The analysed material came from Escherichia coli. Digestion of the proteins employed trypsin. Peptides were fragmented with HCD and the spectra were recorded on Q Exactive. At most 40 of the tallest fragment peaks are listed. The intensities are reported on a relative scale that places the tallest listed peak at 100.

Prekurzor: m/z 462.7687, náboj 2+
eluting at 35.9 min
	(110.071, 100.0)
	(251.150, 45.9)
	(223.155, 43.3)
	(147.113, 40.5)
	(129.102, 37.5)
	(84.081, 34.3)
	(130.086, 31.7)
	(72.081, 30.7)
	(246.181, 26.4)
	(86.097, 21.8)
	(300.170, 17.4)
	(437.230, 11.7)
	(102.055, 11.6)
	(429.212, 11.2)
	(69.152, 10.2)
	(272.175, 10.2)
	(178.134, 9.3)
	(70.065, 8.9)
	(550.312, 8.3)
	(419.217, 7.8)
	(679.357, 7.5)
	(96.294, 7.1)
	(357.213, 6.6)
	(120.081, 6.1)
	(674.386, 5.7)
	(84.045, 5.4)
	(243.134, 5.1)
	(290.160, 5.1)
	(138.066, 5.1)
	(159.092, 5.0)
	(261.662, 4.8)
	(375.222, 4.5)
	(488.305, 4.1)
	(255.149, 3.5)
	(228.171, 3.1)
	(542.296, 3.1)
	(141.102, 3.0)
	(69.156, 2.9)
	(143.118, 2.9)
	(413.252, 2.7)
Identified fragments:
* 147.113 = y1 +K
* 246.181 = y2 +V
* 375.222 = y3 +E
* 488.305 = y4 +L
* 674.386 = y5 +W
* 251.150 = b2 +HL
* 437.230 = b3 +W
* 550.312 = b4 +L
* 679.357 = b5 +E
* 129.102 = y1-H2O
* 130.086 = y1-NH3
* 228.171 = y2-H2O
* 357.213 = y3-H2O
* 419.217 = b3-H2O
* 223.155 = a2
* 243.134 = LE internal
* 272.175 = LW-CO internal
* 300.170 = LW internal
* 413.252 = LWL internal
* 429.212 = WLE internal
* 542.296 = LWLE internal
* 72.081 = immonium V
* 84.045 = immonium E-H2O
* 84.081 = immonium K-NH3
* 86.097 = immonium L/I
* 102.055 = immonium E
* 110.071 = immonium H
* 159.092 = immonium W
Suggested sequence: HLWLEVK (99%)
Modifications: none | Elemental formula: C45H69N11O10 | Theoretical neutral mass: 923.5229 Da | Explained intensity: 89% | Backbone bonds with an ion: 5 of 6 | Protein match: Aspartate--tRNA ligase (aspS, Q8XCI7) | Protein positions: 254-260 | Protein's organism: Escherichia coli | Measured neutral mass: 923.523 Da | Residues whose order the peaks leave open: H1-L2